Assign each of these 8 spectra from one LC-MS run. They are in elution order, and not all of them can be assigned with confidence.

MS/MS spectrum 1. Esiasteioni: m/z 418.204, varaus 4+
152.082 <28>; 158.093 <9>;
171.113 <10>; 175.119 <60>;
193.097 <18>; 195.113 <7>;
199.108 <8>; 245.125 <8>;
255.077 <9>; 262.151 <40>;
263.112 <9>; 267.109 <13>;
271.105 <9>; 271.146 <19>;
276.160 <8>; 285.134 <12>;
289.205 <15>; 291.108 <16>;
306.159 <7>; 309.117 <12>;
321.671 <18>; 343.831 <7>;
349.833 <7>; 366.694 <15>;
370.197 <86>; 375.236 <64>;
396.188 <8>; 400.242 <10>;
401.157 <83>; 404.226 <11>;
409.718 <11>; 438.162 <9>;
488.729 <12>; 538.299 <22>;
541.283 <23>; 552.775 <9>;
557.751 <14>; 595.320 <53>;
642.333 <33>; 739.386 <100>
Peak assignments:
- 375.236: y3
- 175.119: y1
- 595.320: y5
- 262.151: y2
- 152.082: a1
- 538.299: y4
- 291.108: b2-H2O
- 366.694: y6(2+)
- 557.751: b9-H2O(2+)
- 267.109: internal EH
- 488.729: y8(2+)
- 309.117: b2
- 158.093: y1-NH3
- 552.775: y9(2+)
- 438.162: b3
- 396.188: b6-H2O(2+)
- 245.125: y2-NH3
Candidate: [Acetyl]-HEEKKDEHGYISR [fairly high]
Mods: acetylation on the N-terminus | Chemical formula: C71H108N22O25 | Cleavages seen: 10 of 12

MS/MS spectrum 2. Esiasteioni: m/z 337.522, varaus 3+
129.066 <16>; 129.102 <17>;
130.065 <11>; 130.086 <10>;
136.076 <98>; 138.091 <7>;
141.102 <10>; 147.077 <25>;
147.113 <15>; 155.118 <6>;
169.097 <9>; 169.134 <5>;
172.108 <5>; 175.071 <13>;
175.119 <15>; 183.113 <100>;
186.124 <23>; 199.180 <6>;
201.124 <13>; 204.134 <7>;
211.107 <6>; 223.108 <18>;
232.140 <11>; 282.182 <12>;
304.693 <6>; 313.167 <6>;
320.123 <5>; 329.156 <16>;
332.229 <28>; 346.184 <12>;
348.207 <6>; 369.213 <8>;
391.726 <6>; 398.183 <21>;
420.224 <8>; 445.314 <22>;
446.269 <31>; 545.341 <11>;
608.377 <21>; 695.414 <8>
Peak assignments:
- 136.076: imm Y
- 332.229: y2
- 445.314: y3
- 608.377: y4
- 129.102: y1-H2O
- 147.113: y1
- 201.124: a2
- 130.086: y1-NH3
- 695.414: y5
- 304.693: y4(2+)
- 211.107: b2-H2O
- 391.726: y6(2+)
- 348.207: y5(2+)
Candidate: EVSSYIK[Carbamidomethyl]K [medium]

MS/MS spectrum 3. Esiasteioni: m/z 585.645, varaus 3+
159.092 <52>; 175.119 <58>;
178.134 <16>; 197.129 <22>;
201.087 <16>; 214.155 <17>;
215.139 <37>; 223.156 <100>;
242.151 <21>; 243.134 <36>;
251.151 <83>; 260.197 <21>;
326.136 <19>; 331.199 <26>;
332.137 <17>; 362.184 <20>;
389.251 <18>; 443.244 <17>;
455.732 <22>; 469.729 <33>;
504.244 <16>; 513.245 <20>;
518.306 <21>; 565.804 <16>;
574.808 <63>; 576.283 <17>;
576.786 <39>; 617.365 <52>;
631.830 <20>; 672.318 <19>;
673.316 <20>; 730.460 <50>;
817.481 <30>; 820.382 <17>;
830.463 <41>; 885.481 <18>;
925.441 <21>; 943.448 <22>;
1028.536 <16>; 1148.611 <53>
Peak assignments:
- 223.156: a2
- 251.151: b2
- 574.808: y10(2+)
- 175.119: y1
- 1148.611: y10
- 617.365: y5
- 215.139: internal TL
- 243.134: internal LE
- 469.729: b8(2+)
- 817.481: y7
- 197.129: internal TL-H2O
- 362.184: b3-H2O
- 513.245: b9(2+)
- 631.830: y11(2+)
- 389.251: y3
- 332.137: internal PD[Dehydrated]H
- 565.804: y10-H2O(2+)
- 504.244: b9-H2O(2+)
Candidate: HLEINPD[Dehydrated]HSIVETLR [fairly high]
Mods: dehydration on D7 | Chemical formula: C77H123N23O24 | Cleavages seen: 8 of 14

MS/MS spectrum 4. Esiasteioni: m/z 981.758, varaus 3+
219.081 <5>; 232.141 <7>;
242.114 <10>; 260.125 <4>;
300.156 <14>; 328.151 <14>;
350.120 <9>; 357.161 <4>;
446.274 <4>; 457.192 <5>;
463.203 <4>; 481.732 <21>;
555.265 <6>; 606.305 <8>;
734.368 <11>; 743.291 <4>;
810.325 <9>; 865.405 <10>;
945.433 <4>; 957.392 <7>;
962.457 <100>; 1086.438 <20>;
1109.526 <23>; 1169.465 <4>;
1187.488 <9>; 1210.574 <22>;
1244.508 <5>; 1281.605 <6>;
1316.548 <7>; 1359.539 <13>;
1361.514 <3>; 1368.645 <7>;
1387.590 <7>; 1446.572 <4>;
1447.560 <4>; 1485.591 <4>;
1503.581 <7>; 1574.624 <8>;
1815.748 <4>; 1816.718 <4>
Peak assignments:
- 962.457: y8
- 1109.526: y9
- 1210.574: y10
- 481.732: y8(2+)
- 734.368: y6
- 865.405: y7
- 242.114: internal SAT-H2O
- 606.305: y5
- 1368.645: y12
- 555.265: y9(2+)
- 1281.605: y11
- 1816.718: b18-H2O
- 446.274: y4
- 1447.560: b13
- 357.161: internal PMQ
- 945.433: y8-NH3
- 260.125: internal SAT
Candidate: [Carbamyl]-GDIEDTHFETGDSGASATFPMQC[Carbamidomethyl]SALR [very low]

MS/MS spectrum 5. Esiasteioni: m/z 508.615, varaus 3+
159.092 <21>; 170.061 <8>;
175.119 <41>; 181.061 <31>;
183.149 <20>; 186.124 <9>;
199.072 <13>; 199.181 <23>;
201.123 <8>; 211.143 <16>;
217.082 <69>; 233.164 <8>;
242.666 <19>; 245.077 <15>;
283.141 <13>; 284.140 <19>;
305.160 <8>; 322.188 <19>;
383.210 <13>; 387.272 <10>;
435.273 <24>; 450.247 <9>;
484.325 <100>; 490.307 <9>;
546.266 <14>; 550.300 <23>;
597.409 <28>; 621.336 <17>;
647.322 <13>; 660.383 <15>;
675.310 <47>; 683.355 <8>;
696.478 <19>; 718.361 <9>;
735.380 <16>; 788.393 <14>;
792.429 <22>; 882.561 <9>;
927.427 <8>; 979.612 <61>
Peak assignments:
- 484.325: y4
- 217.082: a2
- 979.612: y8
- 175.119: y1
- 597.409: y5
- 159.092: imm W
- 183.149: internal LP-CO
- 696.478: y6
- 242.666: y4(2+)
- 284.140: internal PW
- 211.143: internal LP
- 245.077: b2
- 383.210: internal PWV
- 387.272: y3
- 186.124: internal GK
- 882.561: y7
- 490.307: y8(2+)
- 927.427: b8
Candidate: DEN[Deamidated]GKPWVLPIVR [fairly high]
Mods: deamidation on N3 | Chemical formula: C70H110N18O20 | Cleavages seen: 8 of 12

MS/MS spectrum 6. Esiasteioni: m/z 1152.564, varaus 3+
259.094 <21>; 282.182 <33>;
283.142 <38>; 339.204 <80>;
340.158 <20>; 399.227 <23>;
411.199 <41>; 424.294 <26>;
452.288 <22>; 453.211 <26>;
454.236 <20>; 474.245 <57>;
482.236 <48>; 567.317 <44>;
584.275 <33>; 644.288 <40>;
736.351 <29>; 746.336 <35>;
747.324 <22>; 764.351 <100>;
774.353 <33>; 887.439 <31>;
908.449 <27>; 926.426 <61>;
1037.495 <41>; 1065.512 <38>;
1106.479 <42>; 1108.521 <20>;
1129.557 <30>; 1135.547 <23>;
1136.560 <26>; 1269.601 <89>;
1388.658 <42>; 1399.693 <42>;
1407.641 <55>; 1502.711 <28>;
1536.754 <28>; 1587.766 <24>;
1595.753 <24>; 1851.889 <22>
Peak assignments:
- 339.204: b4
- 926.426: y16(2+)
- 474.245: y4
- 567.317: b6
- 1399.693: y13
- 1388.658: y25(2+)
- 282.182: b3
- 774.353: y7
- 887.439: y8
- 1129.557: y10
- 1536.754: y14
- 1502.711: y27(2+)
- 424.294: a5
- 1587.766: y29(2+)
- 399.227: internal IGID
- 1851.889: y16
- 452.288: b5
Candidate: PAIGIDLGTTYSC[Carbamidomethyl]VGVWQ[Deamidated]HGNVEIIANDQGNR [fairly high]
Mods: carbamidomethylation on C13 and deamidation on Q18 | Chemical formula: C149H231N43O50S | Cleavages seen: 12 of 31

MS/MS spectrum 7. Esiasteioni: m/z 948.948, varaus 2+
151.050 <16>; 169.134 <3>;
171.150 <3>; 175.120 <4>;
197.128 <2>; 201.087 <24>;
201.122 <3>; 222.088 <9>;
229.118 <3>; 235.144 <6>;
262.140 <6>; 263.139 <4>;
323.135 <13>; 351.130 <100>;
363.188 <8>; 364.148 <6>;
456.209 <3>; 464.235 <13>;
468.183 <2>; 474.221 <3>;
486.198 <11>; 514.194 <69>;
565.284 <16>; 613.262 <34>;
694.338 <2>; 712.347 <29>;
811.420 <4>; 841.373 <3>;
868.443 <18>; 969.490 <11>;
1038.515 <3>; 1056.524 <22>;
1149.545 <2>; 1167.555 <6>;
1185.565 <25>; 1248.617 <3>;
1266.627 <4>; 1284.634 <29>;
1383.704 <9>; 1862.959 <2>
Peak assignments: nothing assigned
Candidate: no reliable match

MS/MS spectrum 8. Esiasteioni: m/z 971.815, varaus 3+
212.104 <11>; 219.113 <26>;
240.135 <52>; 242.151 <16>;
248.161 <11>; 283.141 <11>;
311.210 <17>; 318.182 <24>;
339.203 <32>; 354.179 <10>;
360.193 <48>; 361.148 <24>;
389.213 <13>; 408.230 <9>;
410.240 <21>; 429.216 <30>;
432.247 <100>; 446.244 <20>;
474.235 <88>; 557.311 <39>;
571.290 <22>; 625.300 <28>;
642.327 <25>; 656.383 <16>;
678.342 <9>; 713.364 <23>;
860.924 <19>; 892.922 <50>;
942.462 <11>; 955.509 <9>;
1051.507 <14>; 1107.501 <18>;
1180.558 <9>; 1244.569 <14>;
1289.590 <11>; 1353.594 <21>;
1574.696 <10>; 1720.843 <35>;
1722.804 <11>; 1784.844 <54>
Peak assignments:
- 432.247: y4
- 474.235: b4
- 1784.844: y16
- 240.135: internal PAA
- 892.922: y16(2+)
- 360.193: b3
- 557.311: internal PAAVAF
- 1720.843: y16-CH4SO
- 339.203: internal PAAV
- 625.300: b6-NH3
- 219.113: internal AF
- 642.327: b6
- 318.182: internal VAF
- 713.364: b7
- 571.290: b5
- 410.240: internal PAAVA
- 446.244: a4
- 860.924: y16-CH4SO(2+)
- 1107.501: y10
- 242.151: internal AAV
- 1051.507: y19(2+)
- 1244.569: y11
- 248.161: y2
- 212.104: internal NP
- 283.141: internal NPA
- 942.462: y17(2+)
- 354.179: internal NPAA
- 1574.696: y14
- 1180.558: y11-CH4SO
- 678.342: internal PISGWH
Candidate: [Delta:H(2)C(2)]-IGYNPAAVAFVPISGWHGDNM[Oxidation]LEPSTK [fairly high]
Mods: an acetaldehyde adduct on the N-terminus and oxidation on M21 | Cleavages seen: 13 of 26

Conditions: Sample source (organism): Bombyx mori. Sample details: material: whole animal; time: egg, freshly laid (white); stage: egg. The peptides result from digestion with trypsin. Spectra were acquired by HCD fragmentation; the instrument was Orbitrap Exploris 480.